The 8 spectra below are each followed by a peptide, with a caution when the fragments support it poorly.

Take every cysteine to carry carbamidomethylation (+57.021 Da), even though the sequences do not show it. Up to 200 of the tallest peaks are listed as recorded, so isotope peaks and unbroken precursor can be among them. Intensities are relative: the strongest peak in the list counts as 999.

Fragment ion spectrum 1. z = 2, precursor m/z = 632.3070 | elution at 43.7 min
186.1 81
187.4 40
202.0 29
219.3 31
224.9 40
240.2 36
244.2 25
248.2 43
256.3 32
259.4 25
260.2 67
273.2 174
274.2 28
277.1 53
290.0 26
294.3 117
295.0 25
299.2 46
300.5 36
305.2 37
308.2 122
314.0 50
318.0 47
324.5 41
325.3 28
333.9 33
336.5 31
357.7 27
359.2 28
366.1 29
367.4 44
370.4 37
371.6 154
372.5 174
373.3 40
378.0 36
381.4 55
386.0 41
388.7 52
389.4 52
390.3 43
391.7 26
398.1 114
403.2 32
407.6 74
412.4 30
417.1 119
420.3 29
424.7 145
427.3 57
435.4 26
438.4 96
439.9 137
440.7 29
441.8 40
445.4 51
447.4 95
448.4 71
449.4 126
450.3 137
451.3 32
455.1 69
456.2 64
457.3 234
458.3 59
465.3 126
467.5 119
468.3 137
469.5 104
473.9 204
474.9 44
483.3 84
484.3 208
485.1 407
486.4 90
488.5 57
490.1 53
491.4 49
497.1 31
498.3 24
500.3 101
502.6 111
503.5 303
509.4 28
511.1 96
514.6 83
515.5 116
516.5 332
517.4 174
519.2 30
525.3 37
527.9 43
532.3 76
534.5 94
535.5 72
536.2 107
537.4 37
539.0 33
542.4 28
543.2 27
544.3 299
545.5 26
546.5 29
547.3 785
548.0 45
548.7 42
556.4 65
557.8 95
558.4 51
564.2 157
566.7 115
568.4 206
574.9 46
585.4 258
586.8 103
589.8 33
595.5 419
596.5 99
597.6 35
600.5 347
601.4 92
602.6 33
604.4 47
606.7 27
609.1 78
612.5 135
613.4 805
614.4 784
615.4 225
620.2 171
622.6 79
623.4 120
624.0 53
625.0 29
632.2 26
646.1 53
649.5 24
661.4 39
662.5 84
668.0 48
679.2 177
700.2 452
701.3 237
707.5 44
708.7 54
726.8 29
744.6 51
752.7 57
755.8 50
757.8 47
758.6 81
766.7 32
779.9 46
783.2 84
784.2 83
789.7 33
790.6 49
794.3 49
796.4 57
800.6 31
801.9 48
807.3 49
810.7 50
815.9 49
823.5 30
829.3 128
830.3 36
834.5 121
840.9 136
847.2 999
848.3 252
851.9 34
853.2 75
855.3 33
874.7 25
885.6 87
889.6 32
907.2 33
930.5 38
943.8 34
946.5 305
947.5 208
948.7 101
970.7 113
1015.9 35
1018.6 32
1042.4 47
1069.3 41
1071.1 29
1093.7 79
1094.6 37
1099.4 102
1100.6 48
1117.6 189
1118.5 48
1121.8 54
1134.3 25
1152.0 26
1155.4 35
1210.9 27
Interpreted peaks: y2 +FK = 294.3; y3 +Y = 457.3; y4 +Q = 585.4; y5 +N[Deamidated] = 700.2; y6 +M[Oxidation] = 847.2; y7 +V = 946.5; y7^2+ = 473.9; y8^2+ +F = 547.3; b4 = 417.1; b5 +M[Oxidation] = 564.2; b9 = 1117.6; y4-17 = 568.4; parent-18^2+ = 623.4; y3 iso1 = 458.3; y5 iso1 = 701.3; y6 iso1 = 848.3; y7 iso1 = 947.5; b9 iso1 = 1118.5
ID: LGFVM[Oxidation]N[Deamidated]QYFK
Reliability: 95%
Elemental formula: C60H86N12O16S

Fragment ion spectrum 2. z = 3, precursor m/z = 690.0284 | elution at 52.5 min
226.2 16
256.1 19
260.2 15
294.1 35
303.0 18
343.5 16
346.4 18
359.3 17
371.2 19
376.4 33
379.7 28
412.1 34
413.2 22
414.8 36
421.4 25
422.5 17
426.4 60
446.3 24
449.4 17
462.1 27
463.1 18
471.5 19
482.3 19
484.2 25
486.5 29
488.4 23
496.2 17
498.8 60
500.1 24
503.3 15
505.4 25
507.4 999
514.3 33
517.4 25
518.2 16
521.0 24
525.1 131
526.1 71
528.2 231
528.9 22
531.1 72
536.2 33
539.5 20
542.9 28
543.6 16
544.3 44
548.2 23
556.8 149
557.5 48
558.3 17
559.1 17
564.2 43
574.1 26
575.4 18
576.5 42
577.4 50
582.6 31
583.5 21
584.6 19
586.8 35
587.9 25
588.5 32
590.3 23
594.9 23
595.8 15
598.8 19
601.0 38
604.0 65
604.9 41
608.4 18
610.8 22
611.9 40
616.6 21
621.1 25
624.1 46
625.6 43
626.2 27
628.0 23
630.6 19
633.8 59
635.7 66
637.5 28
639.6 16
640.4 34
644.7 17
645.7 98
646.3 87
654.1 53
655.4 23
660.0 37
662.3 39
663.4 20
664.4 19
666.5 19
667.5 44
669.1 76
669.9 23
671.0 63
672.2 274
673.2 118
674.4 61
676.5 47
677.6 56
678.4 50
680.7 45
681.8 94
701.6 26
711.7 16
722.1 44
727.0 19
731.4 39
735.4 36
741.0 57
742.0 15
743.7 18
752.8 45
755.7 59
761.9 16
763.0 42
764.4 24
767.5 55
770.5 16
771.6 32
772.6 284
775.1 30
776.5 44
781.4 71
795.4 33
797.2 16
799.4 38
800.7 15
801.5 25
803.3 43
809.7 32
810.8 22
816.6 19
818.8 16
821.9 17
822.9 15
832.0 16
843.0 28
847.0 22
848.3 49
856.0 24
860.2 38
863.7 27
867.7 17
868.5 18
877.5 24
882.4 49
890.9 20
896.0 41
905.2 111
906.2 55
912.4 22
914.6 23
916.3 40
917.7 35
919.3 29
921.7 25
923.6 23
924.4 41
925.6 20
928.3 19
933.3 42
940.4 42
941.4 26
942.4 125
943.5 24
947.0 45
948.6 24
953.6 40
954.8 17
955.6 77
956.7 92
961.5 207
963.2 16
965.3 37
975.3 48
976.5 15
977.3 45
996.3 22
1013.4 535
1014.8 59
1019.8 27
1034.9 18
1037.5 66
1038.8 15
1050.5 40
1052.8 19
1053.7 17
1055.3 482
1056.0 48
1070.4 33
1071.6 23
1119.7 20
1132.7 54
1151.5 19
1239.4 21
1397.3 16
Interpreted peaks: y8 = 916.3; y9 +P = 1013.4; y9^2+ = 507.4; y14^2+ = 772.6; b6 = 525.1; b7 +T = 626.2; b10 +N[Deamidated]SN = 942.4; b11 +I = 1055.3; b11^2+ = 528.2; b18^2+ = 905.2; b19^2+ +L = 961.5; b10 iso1 = 943.5
ID: IGSPAVTN[Deamidated]SNIPGQGLDWLK
Reliability: 60%
Lower-ranked matches: IGSPAVTNSN[Deamidated]IPGQGLDWLK [35%]

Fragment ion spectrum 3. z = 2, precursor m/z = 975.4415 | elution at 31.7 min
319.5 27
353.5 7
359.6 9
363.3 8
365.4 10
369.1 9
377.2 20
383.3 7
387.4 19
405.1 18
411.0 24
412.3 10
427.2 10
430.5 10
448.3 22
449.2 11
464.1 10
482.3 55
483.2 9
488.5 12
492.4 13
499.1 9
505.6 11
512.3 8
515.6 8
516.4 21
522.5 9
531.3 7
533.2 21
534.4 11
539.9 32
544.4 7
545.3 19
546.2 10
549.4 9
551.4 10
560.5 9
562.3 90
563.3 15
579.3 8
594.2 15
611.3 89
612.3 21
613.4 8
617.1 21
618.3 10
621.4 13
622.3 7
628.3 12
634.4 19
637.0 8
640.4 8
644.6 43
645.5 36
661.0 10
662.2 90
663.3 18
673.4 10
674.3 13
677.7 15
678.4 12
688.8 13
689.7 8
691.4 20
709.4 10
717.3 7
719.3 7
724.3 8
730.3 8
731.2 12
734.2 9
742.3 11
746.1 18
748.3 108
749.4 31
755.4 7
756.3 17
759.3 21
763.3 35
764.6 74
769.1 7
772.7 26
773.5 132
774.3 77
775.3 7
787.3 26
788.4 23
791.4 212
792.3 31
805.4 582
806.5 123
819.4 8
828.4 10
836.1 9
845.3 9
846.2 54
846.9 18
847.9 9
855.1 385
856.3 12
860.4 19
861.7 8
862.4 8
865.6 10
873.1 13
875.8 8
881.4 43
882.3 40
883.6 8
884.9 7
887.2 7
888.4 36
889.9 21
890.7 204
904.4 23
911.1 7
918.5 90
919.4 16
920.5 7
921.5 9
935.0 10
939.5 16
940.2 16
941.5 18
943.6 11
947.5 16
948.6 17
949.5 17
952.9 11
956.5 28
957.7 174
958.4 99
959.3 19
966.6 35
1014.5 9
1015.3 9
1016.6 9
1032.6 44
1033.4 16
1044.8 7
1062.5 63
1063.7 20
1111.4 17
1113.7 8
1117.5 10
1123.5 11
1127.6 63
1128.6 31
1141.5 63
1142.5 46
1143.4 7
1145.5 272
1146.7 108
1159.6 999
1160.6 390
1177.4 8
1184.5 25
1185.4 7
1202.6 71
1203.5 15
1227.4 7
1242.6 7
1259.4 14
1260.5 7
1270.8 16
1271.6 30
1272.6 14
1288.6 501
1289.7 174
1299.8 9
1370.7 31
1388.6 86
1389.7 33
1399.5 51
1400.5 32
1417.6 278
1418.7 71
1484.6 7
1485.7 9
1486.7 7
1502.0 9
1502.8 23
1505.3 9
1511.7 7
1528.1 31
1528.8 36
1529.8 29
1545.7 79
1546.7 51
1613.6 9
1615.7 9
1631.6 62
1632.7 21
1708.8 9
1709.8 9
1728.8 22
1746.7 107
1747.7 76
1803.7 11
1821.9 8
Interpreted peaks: none made
ID: unknown

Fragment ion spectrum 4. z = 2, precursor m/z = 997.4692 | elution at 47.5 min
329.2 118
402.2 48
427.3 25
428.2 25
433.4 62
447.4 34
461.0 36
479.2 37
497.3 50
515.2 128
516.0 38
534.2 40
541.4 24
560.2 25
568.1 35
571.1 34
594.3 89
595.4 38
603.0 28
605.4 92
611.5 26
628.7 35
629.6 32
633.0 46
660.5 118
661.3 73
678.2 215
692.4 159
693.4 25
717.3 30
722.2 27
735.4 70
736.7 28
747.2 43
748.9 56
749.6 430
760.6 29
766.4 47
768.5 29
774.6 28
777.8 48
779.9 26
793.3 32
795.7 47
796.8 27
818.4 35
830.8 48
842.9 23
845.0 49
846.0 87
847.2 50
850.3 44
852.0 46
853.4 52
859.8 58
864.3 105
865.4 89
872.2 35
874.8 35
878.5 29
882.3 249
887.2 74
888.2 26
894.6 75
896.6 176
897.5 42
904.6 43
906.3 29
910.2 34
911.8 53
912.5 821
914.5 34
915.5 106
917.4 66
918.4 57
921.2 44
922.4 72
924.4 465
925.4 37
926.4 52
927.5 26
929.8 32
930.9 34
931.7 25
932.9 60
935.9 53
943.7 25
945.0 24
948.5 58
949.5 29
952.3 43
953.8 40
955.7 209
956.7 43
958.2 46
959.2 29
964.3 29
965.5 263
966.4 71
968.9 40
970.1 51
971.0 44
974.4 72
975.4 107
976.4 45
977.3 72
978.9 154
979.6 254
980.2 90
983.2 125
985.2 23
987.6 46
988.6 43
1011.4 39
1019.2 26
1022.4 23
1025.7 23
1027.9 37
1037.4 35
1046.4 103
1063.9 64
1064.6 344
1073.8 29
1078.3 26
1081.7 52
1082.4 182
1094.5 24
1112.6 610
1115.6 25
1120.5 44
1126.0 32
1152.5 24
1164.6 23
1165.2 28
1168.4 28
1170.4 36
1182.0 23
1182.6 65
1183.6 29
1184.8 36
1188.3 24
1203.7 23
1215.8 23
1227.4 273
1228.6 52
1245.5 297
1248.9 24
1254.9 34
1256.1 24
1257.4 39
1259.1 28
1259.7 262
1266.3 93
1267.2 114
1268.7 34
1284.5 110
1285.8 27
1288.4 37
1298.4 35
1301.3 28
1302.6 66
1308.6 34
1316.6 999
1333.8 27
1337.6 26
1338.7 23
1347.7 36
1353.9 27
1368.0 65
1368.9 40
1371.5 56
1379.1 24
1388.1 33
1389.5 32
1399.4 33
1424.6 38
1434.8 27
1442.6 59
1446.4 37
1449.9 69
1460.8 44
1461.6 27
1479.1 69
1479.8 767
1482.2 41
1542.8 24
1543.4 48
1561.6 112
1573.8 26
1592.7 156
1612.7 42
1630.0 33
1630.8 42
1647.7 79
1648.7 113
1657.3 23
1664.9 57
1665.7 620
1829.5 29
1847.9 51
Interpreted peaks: none made
ID: none found

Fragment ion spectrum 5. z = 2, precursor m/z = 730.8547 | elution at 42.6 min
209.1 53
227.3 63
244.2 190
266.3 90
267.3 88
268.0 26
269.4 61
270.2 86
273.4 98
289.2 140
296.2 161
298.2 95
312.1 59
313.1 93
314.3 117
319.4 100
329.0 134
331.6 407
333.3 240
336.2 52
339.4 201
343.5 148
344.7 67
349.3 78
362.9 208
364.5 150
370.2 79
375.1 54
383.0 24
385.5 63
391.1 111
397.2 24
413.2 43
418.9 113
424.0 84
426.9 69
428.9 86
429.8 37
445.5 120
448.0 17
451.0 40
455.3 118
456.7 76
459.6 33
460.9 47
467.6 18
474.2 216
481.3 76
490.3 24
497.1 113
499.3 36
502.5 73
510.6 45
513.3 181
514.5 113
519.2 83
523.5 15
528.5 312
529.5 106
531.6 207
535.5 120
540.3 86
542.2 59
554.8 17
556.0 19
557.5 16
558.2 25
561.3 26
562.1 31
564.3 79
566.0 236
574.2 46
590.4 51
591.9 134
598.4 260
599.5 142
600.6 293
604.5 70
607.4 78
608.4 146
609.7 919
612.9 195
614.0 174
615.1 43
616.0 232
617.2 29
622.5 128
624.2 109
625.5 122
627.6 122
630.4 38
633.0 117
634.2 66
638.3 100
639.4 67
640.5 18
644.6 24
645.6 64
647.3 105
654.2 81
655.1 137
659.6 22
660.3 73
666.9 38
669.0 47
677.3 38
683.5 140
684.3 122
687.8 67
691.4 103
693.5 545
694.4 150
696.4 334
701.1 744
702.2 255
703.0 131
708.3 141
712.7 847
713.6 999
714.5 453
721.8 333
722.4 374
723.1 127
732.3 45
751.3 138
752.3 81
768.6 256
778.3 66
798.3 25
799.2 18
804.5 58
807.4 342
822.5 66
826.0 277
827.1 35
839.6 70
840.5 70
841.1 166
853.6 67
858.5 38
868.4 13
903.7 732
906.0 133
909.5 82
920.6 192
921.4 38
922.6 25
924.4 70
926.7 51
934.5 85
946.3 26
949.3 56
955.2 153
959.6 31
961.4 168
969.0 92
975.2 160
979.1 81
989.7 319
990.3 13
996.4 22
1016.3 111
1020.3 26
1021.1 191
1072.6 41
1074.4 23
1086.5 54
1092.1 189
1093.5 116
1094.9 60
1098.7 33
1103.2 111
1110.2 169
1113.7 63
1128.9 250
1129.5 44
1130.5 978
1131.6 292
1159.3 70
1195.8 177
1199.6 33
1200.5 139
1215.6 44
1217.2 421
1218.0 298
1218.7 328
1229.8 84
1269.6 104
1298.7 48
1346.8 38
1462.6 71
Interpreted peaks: y2 +WK = 333.3; y4 +SD = 535.5; y5 +S = 622.5; y6 +A = 693.5; y8 +NL = 920.6; y10 +PI = 1130.5; y10^2+ = 566.0; y11^2+ +S = 609.7; y12 +Q[Deamidated] = 1346.8; b2 +NQ[Deamidated] = 244.2; b3 +S = 331.6; b7 = 768.6; b8 +A = 839.6; b9 +S = 926.7; y5-18 = 604.5; b2-17 = 227.3; b3-17 = 314.3; parent-18^2+ = 721.8; y6 iso1 = 694.4; y8 iso1 = 921.4; y10 iso1 = 1131.6
ID: NQ[Deamidated]SPINLASSDWK
Reliability: 70%
Lower-ranked matches: N[Deamidated]QSPINLASSDWK [25%]

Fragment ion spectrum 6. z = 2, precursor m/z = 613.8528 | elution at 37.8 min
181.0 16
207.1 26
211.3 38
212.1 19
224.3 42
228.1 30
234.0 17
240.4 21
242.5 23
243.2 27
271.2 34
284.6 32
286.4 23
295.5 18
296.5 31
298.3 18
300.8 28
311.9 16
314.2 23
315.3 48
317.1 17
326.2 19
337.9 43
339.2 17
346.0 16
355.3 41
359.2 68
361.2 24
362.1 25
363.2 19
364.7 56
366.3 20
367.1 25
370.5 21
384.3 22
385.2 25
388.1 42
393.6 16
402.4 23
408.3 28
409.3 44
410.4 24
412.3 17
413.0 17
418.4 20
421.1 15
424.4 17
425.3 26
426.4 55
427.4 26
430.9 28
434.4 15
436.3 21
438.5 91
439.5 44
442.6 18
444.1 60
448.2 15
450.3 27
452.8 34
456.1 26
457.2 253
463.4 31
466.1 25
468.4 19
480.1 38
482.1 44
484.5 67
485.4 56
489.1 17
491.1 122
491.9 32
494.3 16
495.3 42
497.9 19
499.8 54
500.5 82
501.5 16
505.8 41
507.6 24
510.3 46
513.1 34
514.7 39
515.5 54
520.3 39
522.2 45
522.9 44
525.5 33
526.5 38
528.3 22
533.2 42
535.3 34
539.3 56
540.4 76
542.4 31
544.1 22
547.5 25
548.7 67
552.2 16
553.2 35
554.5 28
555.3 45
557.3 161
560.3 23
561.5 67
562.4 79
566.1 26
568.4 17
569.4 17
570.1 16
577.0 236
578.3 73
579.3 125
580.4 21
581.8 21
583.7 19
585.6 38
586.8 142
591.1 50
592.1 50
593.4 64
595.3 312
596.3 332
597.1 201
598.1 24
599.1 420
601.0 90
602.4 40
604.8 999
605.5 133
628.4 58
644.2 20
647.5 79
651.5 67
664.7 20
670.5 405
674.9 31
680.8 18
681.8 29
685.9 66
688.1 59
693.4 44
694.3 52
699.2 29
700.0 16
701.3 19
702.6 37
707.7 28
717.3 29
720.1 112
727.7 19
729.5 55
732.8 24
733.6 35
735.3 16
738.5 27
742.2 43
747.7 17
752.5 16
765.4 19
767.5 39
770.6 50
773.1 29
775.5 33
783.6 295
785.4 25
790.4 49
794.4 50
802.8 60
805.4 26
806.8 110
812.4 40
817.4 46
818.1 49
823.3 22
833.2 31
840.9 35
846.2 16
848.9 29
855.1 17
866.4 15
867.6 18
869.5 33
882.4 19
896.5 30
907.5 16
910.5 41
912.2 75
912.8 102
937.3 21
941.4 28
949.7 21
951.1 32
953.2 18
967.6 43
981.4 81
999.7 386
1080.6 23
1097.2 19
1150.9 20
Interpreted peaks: y5 = 599.1; y6 +A = 670.5; y7 +L = 783.6; y8 +E = 912.8; y8^2+ = 457.2; y9 +S = 999.7; y9^2+ = 500.5; b3 +LNS = 315.3; b5 +EL = 557.3; b6 +A = 628.4; b9 +PE[Methyl]V = 967.6; b10 +L = 1080.6; b5-18 = 539.3; parent-18^2+ = 604.8
ID: LNSELAPE[Methyl]VLK
Reliability: 90%
Elemental formula: C55H95N13O18

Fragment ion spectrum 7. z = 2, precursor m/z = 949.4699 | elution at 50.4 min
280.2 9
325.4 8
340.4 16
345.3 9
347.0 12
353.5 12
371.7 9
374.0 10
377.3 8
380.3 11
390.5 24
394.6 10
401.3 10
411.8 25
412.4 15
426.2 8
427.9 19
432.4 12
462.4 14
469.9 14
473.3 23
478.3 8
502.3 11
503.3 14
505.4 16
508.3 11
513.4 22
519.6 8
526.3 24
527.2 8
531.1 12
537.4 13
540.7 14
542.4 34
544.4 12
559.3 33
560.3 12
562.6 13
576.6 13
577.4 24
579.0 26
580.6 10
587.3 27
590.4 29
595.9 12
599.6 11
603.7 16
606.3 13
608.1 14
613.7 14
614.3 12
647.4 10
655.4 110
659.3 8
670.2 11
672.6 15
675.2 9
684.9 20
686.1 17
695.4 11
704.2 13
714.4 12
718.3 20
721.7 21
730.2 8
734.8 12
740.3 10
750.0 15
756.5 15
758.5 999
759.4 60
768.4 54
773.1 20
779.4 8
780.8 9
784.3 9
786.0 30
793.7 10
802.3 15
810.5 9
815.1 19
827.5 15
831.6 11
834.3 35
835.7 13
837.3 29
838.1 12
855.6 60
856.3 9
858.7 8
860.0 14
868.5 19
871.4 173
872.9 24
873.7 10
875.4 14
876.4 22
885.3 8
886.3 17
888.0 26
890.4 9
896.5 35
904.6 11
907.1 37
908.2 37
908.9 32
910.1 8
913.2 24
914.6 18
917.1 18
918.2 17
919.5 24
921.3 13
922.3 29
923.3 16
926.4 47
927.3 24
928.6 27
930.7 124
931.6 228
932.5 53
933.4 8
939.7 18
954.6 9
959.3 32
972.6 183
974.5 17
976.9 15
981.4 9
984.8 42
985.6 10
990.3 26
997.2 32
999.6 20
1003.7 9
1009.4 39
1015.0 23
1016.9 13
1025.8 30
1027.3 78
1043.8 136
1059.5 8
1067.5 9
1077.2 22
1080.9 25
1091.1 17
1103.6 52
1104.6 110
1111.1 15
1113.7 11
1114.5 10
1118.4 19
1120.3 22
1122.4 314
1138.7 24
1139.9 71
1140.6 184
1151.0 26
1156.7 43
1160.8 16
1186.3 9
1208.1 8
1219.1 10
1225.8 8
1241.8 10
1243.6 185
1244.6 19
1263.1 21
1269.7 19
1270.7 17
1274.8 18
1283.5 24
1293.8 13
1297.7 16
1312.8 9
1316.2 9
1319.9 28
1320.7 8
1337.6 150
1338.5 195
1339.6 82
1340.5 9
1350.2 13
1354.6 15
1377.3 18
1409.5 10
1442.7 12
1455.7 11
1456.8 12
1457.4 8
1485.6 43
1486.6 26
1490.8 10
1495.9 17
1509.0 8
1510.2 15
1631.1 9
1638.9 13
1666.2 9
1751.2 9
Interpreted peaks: none made
ID: no confident match

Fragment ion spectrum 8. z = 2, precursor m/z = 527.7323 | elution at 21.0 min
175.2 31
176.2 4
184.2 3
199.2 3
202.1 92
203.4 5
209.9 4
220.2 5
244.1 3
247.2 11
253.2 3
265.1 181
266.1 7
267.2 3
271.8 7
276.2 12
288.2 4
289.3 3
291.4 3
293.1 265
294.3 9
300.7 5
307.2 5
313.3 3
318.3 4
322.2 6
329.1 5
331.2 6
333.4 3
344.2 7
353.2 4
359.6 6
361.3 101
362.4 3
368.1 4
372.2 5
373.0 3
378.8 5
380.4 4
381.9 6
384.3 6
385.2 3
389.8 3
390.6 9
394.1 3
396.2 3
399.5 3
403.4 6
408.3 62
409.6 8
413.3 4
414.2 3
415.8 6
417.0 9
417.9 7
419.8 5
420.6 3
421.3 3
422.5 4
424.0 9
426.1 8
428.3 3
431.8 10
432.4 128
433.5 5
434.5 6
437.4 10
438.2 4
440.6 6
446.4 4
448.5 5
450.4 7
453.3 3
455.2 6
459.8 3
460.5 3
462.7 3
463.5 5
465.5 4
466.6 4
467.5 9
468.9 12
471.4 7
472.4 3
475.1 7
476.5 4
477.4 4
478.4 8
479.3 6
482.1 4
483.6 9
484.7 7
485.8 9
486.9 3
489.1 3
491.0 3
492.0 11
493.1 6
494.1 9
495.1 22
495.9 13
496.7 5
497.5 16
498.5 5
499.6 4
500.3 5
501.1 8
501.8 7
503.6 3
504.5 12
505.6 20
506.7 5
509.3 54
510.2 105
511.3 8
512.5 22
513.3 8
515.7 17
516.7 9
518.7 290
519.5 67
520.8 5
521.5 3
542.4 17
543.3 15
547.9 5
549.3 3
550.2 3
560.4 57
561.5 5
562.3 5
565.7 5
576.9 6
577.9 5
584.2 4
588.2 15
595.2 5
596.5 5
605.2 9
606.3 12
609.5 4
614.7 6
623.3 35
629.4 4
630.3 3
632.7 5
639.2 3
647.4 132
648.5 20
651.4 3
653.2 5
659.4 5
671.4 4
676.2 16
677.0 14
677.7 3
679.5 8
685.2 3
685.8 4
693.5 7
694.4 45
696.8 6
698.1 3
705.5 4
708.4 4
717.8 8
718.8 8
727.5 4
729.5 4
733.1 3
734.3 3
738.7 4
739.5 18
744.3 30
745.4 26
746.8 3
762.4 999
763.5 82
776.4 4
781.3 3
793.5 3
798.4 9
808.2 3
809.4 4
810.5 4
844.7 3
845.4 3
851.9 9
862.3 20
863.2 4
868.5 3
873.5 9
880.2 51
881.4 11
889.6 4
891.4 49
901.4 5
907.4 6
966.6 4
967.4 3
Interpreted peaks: y1 +R = 175.2; y2 +W = 361.3; y3 +A = 432.4; y4 +Q = 560.4; y5 +S = 647.4; y6 +N[Deamidated] = 762.4; y7 +E = 891.4; b2 +YE = 293.1; b3 +N[Deamidated] = 408.3; b4 +S = 495.1; b5 +Q = 623.3; b6 +A = 694.4; y6-18 = 744.3; a2 = 265.1; parent-18^2+ = 518.7; y2 iso1 = 362.4; y3 iso1 = 433.5; y4 iso1 = 561.5; y5 iso1 = 648.5; y6 iso1 = 763.5
ID: YEN[Deamidated]SQAWR
Reliability: 99%
Elemental formula: C46H63N13O16

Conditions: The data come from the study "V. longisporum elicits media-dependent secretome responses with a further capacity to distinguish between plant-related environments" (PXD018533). This sample is of Verticillium longisporum origin. Recorded for this sample: strain: Vl43; material: culture supernatant (exoproteome); medium: simulated xylem medium; time: 4 days in test medium after 4 days pre-culture. Proteins were proteolysed with trypsin. Peptides were fragmented with CID and the spectra were recorded on LTQ Orbitrap Velos. Fragment masses are of low resolution, good to about 0.5 m/z.